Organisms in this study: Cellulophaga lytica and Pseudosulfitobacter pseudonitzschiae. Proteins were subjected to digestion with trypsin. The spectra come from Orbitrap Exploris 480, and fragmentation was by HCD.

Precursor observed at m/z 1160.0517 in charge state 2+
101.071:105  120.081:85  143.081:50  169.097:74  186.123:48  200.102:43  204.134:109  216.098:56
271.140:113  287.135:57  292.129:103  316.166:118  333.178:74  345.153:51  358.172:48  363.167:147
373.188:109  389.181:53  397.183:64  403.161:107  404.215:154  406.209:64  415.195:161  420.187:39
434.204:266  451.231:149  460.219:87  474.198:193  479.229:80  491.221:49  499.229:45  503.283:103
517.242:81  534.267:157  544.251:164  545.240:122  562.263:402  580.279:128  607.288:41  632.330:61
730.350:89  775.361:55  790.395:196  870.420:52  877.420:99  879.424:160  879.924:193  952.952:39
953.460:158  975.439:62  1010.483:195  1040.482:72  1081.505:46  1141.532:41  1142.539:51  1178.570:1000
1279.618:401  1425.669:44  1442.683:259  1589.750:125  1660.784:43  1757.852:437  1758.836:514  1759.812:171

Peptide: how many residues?
It has 23 residues.

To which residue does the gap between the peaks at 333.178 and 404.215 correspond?
The two peaks differ by 71.037; this matches alanine (A), residue mass 71.037.

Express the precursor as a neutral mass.
That works out to 2318.089 Da: (m/z − 1.00728) × 2.

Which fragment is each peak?
204.134 is y2 | 333.178 is y3 | 404.215 is y4 | 503.283 is y5 | 632.330 is y6 | 790.395 is y8 | 953.460 is y9 | 1010.483 is y10 | 1178.570 is y12 | 1279.618 is y13 | 1442.683 is y14 | 1589.750 is y15 | 1660.784 is y16 | 1757.852 is y17 | 879.424 is y17^2 | 952.952 is y18^2 | 143.081 is b2 | 271.140 is b3 | 358.172 is b4 | 415.195 is b5 | 562.263 is b6 | 730.350 is b8 | 877.420 is b9 | 1040.482 is b10 | 1141.532 is b11 | 186.123 is y2-H2O | 870.420 is y17-H2O^2 | 397.183 is b5-H2O | 544.251 is b6-H2O | 545.240 is b6-NH3 | 534.267 is a6 | 169.097 is internal PA | 200.102 is internal AQ | 216.098 is internal QS | 287.135 is internal AQS | 292.129 is internal SGF | 316.166 is internal FPA | 373.188 is internal GFPA | 389.181 is internal SGFP | 420.187 is internal QSGF | 479.229 is internal PAFY | 580.279 is internal PAFYT | 101.071 is immonium Q | 120.081 is immonium F | 879.924 is y17^2 isotope | 1142.539 is b11 isotope

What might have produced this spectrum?
AAQSGFPAFYTPAGYGTEVAEGK
P(correct): 0.99
Other candidates: none